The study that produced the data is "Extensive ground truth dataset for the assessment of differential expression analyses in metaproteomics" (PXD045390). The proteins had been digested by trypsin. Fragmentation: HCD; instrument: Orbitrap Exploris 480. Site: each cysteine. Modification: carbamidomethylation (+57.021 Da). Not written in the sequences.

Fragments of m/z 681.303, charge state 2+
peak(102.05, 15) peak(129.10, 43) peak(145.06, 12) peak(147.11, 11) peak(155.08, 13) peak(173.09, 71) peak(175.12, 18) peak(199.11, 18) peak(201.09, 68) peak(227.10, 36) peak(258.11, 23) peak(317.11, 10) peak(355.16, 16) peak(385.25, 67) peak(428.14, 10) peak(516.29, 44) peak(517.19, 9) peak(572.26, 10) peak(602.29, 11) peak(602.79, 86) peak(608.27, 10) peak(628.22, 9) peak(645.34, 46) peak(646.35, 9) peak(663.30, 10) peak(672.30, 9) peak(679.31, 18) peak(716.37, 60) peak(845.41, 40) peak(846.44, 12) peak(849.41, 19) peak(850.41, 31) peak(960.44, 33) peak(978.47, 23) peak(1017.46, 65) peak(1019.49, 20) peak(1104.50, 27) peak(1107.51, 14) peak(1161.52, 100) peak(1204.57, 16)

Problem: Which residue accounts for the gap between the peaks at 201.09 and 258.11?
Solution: With a residue mass of 57.02, glycine (G) matches the gap of 57.02.

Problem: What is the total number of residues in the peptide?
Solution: 13 residues.

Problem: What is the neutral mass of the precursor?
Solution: First m/z − 1.00728, then × 2: 1360.591 Da.

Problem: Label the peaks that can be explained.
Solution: 175.12 -> y1 +R, 385.25 -> y3 +PI, 516.29 -> y4 +M, 645.34 -> y5 +E, 716.37 -> y6 +A, 845.41 -> y7 +E, 960.44 -> y8 +D, 1017.46 -> y9 +G, 1104.50 -> y10 +S, 1161.52 -> y11 +G, 201.09 -> b2 +AE, 258.11 -> b3 +G, 517.19 -> b6 +SGD, 572.26 -> y11-H2O²⁺, 628.22 -> b7-H2O, 173.09 -> a2, 672.30 -> precursor-H2O²⁺, 145.06 -> int. GS, 317.11 -> int. GSGD, 102.05 -> E immonium

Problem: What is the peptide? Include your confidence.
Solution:
1. AEGSGDEAEMPIR 99%

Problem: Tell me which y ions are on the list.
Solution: y1, y3, y4, y5, y6, y7, y8, y9, y10 and y11.

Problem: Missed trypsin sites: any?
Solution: There are none.

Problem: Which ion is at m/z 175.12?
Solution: m/z 175.12 corresponds to y1, i.e. the last residue (R), charge 1+.

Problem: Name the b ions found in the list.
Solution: b2, b3 and b6.